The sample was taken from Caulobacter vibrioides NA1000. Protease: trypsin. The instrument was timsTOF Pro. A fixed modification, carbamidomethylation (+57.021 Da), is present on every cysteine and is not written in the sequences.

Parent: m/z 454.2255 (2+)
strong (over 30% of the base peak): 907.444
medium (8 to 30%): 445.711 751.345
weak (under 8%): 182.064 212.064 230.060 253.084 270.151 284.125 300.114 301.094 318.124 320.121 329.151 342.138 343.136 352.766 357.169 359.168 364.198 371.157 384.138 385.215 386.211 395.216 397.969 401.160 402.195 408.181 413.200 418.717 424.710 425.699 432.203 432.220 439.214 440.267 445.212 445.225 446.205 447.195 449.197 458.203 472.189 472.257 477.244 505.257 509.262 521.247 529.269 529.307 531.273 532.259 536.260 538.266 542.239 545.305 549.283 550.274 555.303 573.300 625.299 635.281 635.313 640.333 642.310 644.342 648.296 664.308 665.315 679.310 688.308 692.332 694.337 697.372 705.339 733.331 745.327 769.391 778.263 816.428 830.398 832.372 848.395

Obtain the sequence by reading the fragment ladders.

With a charge of 2+, the precursor at m/z 454.2255 amounts to 906.436 Da as a neutral molecule.

y ladder (C-terminus first), start = water + proton (19.018):
y? 549.283: +530.265 = an unread stretch
y? 664.308: +115.025 = D
y? 751.345: +87.037 = S
MH+ minus the last y ion: 156.10 = R

In the b series, reading runs from the N-terminus and begins at a proton (1.007):
b? 359.168: +358.161 = an unread stretch
b? 472.257: +113.089 = L/I
b? 573.300: +101.043 = T
b? 733.331: +160.031 = C(+57.02)
How far from the last b ion to MH+ minus water? 156.10 = R

Matched peptide: RSDLTCR. Calculated mass: 906.434 Da. These steps cannot tell L from I.

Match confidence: 99%
Annotation: 318.124 = y2-NH3; 342.138 = b3-NH3; 359.168 = b3; 445.711 = parent-NH3^2+; 472.257 = b4; 531.273 = y4-H2O; 532.259 = y4-NH3; 545.305 = a5; 549.283 = y4; 573.300 = b5; 664.308 = y5; 705.339 = a6; 733.331 = b6; 751.345 = y6; 907.444 = parent